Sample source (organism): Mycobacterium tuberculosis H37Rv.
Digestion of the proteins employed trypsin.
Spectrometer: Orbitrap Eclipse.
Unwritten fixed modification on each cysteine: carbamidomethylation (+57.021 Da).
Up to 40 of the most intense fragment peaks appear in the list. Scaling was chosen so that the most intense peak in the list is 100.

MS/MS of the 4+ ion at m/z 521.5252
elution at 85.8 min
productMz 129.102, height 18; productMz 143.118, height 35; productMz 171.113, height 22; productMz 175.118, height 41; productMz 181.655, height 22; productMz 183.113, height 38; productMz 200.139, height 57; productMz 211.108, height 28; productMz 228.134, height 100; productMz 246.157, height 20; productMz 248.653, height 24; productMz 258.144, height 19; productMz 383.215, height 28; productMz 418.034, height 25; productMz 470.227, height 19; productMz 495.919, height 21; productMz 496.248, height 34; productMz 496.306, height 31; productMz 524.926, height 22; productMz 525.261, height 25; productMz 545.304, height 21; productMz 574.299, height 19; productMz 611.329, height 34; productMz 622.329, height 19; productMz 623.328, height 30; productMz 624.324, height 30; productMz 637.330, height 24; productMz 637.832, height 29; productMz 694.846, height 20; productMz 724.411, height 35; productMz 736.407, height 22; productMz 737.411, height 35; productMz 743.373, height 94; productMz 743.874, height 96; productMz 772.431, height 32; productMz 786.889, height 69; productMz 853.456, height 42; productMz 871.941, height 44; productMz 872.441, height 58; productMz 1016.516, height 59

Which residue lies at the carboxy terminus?
Arginine, i.e. R.

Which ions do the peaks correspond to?
228.134	b(2)
743.874	y(12)²⁺ M+1
743.373	y(12)²⁺
786.889	y(13)²⁺
1016.516	y(8)
872.441	y(15)²⁺ M+1
200.139	a(2)
871.941	y(15)²⁺
853.456	y(7)
175.118	y(1)
143.118	internal-LG-CO
724.411	y(6)
611.329	y(5)
496.306	y(4)
637.832	y(10)²⁺ M+1
211.108	b(2)-NH3
383.215	y(3)
525.261	y(13)³⁺ M+1
637.330	y(10)²⁺
248.653	y(4)²⁺
524.926	y(13)³⁺
171.113	internal-LG
495.919	y(12)³⁺
694.846	y(11)²⁺
246.157	y(2)
470.227	internal-PDEK
258.144	internal-EK

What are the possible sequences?
INLGLSPDEKYELDLHAR
Match probability: 99%

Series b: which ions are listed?
b2.

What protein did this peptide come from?
ESX-1 secretion-associated protein EspI (espI, P9WJC5), residues 391 to 408.

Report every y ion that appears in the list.
y1, y2, y3, y4, y5, y6, y7, y8, y10, y11, y12, y13 and y15.